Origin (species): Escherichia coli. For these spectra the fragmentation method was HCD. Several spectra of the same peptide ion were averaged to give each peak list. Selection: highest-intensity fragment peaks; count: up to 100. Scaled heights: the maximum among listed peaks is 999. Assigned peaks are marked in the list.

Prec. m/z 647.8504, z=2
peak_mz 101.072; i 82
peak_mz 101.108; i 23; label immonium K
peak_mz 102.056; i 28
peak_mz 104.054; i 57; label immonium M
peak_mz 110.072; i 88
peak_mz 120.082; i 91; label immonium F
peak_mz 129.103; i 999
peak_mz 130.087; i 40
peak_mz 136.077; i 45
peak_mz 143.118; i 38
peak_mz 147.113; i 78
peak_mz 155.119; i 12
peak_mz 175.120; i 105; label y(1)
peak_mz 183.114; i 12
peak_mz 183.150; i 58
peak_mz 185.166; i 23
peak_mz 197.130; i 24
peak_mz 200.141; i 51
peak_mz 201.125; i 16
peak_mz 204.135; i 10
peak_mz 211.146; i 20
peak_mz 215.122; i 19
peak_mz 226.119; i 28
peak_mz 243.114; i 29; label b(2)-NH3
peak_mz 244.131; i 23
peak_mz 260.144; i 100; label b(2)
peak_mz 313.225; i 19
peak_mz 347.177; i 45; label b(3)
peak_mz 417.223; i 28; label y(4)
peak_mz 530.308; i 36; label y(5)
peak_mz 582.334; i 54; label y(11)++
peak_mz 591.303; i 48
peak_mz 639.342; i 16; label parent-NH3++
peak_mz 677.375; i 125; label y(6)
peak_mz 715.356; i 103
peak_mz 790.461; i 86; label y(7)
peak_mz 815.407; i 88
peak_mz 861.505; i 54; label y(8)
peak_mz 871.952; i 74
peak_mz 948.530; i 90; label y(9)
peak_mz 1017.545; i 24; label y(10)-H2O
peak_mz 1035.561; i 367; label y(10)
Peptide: MKSSAIFINAGR (firm)
Formula: C56H95N17O16S; Calculated monoisotopic mass: 1293.6863 Da; Share of listed intensity explained: 40%; Bonds covered: 9 of 11; Protein's organism: Escherichia coli; Residues the ladder does not order: N9-G11